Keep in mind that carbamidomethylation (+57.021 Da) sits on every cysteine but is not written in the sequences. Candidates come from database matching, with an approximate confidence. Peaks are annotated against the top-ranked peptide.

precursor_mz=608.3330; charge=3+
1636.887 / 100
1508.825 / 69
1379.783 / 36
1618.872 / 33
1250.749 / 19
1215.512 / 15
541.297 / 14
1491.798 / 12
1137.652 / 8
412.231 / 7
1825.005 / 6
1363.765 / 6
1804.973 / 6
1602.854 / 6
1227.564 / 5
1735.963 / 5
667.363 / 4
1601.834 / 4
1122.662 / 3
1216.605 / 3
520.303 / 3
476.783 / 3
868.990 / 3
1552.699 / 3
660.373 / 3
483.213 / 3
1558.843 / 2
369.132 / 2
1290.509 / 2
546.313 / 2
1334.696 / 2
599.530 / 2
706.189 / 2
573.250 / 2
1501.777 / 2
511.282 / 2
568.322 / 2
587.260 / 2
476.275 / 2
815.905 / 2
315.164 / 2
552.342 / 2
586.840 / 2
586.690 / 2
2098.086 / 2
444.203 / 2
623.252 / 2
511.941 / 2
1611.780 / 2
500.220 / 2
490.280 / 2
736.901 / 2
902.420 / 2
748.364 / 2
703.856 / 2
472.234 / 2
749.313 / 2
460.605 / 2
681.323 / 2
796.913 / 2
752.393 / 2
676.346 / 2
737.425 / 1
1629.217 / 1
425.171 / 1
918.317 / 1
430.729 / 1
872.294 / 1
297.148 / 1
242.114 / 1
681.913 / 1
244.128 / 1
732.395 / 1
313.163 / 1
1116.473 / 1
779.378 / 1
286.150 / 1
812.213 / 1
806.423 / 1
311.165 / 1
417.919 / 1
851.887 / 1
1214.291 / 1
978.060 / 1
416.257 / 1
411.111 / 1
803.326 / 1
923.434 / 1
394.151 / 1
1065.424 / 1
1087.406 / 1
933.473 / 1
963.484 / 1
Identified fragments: 412.231 = y6^2, 476.275 = y7^2, 1137.652 = y9, 1250.749 = y10, 1379.783 = y11, 1508.825 = y12, 1636.887 = y13, 1735.963 = y14, 315.164 = b3, 444.203 = b4, 573.250 = b5, 806.423 = y6-NH3, 511.282 = y8-NH3^2, 1491.798 = y12-NH3, 1618.872 = y13-H2O
Sequences that fit: {"SVQEEIVSKHNQLRR": "very strong, 99%"}
Modified residues: none | Formula: C76H131N27O25 | Neutral mass: 1821.977 Da | Stretches of unproven order: V7-S8, H10-R15

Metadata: Material from Mus musculus was analysed. The sample: material: sperm from caudal epididymis; time: 8 weeks old; multiplexed genotypes: Tmem232 knockout and wild type. The proteins were cleaved with trypsin. MS/MS acquired on timsTOF Pro. Fragment m/z values are singly charged equivalents where a charge could be assigned, and as recorded otherwise.